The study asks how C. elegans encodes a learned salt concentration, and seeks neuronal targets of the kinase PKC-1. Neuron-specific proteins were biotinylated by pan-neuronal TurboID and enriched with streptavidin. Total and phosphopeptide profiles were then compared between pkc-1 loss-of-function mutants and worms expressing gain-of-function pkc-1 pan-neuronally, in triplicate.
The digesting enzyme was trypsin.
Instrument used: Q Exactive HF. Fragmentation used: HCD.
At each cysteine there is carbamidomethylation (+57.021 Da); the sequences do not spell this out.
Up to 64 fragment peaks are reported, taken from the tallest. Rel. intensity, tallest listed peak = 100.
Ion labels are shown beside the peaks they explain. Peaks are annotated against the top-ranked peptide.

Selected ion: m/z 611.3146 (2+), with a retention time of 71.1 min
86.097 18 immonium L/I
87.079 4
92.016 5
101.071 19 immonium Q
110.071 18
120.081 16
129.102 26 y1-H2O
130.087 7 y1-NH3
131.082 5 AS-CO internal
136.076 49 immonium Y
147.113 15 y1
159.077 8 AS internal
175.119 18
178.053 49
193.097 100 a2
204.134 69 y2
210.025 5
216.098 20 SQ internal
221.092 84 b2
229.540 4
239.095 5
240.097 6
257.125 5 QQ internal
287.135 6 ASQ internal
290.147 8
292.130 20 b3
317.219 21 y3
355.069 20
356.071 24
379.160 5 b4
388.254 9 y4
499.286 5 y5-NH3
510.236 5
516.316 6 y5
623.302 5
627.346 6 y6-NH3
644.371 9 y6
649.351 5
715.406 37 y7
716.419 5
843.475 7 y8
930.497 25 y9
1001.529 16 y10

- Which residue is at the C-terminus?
  Lysine, i.e. K.

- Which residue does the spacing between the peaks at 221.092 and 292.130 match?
  The two peaks differ by 71.038; this matches alanine (A), residue mass 71.037.

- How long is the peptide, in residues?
  It has 12 residues.

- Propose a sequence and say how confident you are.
  GYASQAQQAIGK, secure

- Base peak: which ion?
  The ion a2 accounts for m/z 193.097: the first 2 residues (GY), charge 1+, minus CO.

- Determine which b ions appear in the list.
  b2, b3 and b4.

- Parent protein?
  Antitoxin (tpan-1, Q9XXE2), residues 29 to 40.

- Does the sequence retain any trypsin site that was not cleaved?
  No missed sites.